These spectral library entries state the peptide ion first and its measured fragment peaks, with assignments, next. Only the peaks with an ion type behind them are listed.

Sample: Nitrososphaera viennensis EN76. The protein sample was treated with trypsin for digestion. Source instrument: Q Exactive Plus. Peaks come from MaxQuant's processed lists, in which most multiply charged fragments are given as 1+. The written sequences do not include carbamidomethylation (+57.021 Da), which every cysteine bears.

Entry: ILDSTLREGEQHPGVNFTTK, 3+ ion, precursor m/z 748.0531
<pre>
2242.143;62% <precursor>
2129.066;16% <y19>
2015.977;42% <y18>
1379.689;21% <b12>
1242.633;58% <b11>
1114.573;13% <b10>
999.981;5% <y18-NH3 2+>
989.000;3% <b18-H2O 2+>
863.464;100% <y8>
766.408;16% <y7>
690.351;3% <b12 2+>
610.320;4% <y5>
500.762;3% <y9 2+>
432.234;13% <y8 2+>
349.208;3% <y3>
342.199;2% <b3>
248.160;14% <y2>
230.150;2% <y2-H2O>
227.175;14% <b2>
199.180;48% <a2>
</pre>
ID confidence: 99%

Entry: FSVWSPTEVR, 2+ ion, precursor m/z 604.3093
<pre>
973.517;11% <y8>
874.441;100% <y7>
688.362;85% <y6>
601.331;52% <y5>
584.306;2% <y5-NH3>
520.257;2% <b4>
504.282;1% <y4>
492.262;1% <a4>
373.185;1% <internal SVW>
355.177;1% <internal SVW-H2O>
335.680;1% <y6-H2O 2+>
334.176;3% <b3>
316.166;25% <b3-H2O>
286.156;8% <internal VW>
274.187;15% <y2>
274.118;2% <internal WS>
258.161;8% <internal VW-CO>
246.124;1% <internal WS-CO>
235.108;34% <b2>
217.097;25% <b2-H2O>
207.113;21% <a2>
187.108;2% <internal SV>
175.119;14% <y1>
159.113;7% <internal SV-CO>
159.092;32% <imm W>
120.081;46% <imm F>
84.045;2% <imm E-H2O>
</pre>
ID confidence: 99%